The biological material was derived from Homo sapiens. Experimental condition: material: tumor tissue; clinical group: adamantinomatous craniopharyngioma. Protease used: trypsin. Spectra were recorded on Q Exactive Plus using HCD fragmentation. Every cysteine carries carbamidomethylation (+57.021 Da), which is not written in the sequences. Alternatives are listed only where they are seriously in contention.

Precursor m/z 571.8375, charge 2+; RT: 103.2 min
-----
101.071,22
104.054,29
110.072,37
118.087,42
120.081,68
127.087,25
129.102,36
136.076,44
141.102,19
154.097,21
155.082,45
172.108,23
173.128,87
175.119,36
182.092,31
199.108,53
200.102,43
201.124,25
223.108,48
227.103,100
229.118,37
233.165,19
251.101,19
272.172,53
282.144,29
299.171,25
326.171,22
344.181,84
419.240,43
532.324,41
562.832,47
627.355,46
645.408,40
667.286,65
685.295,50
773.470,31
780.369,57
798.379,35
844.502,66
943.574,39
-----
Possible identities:
* QAVAQILPFR [0.99]
PTMs: none | Monoisotopic mass: 1141.6608 Da | Share of listed intensity explained: 35% | Protein: GDH/6PGL endoplasmic bifunctional protein (H6PD, O95479) | Taxon: Homo sapiens | Observed mass: 1141.660 Da | Order not shown by the fragments: Q1-A2, P8-F9
Assigned peaks:
imm(F)	120.08
y7	844.50
precursor-H2O 2+	562.83
b2	200.10
y3	419.24
y4	532.32
y5	645.41
y8	943.57
y1	175.12
y6	773.47
b2-H2O	182.09
b3-NH3	282.14
b3	299.17
a2	172.11
a1	101.07